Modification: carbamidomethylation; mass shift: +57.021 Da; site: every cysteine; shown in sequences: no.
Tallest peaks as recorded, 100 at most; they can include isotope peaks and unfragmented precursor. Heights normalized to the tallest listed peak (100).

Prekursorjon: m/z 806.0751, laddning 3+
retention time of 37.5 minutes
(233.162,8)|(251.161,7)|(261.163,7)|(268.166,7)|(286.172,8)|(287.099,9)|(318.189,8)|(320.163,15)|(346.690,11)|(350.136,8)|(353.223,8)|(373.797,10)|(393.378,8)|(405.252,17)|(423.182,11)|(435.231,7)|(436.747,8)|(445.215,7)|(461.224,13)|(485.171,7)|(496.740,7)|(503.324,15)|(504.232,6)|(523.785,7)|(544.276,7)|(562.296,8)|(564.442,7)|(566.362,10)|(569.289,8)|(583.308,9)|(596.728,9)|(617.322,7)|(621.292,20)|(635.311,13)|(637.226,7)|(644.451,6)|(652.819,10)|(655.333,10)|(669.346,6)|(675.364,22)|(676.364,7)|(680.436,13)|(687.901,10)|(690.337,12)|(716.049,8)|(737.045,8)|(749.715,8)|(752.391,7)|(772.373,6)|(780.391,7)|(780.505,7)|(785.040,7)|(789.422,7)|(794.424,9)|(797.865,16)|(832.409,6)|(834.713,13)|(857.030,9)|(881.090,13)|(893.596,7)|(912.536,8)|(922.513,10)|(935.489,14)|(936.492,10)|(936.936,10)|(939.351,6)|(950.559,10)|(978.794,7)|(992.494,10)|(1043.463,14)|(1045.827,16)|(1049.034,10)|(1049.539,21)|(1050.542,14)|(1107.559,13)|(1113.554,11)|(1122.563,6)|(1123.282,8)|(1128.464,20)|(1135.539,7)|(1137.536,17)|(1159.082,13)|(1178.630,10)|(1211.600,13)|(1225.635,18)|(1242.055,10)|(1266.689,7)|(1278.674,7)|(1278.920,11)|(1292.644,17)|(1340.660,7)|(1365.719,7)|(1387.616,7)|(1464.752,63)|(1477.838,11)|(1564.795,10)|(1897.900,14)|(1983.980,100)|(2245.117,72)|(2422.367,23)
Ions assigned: [(503.324, "y4"), (675.364, "y6 +GD"), (1292.644, "y12"), (1464.752, "y14 +TA"), (1983.980, "y19"), (992.494, "y19(2+)"), (1049.034, "y20(2+) +I"), (1122.563, "y21(2+) +F"), (320.163, "b3 +TAF"), (635.311, "b6 +ISD"), (1135.539, "b22(2+)"), (1113.554, "y21-H2O(2+)"), (287.099, "DGN internal"), (350.136, "SDF internal"), (676.364, "y6 M+1"), (1049.539, "y20(2+) M+1")]
Shortlist: {"TAFISDFAVTADGNAFIGDIKDK": "probable"}
Chemical formula: C109H166N26O36
Theoretical neutral mass: 2415.1958 Da
Precursor error: +3.2 ppm
Bonds covered: 9 of 22
From protein: Inter-alpha-trypsin inhibitor heavy chain H1 (ITIH1, P19827)
Position in protein: 94-116
Organism: Homo sapiens
Measured neutral mass: 2415.203 Da

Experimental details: The material is from Homo sapiens. The peptides result from digestion with trypsin. The instrument used was maXis.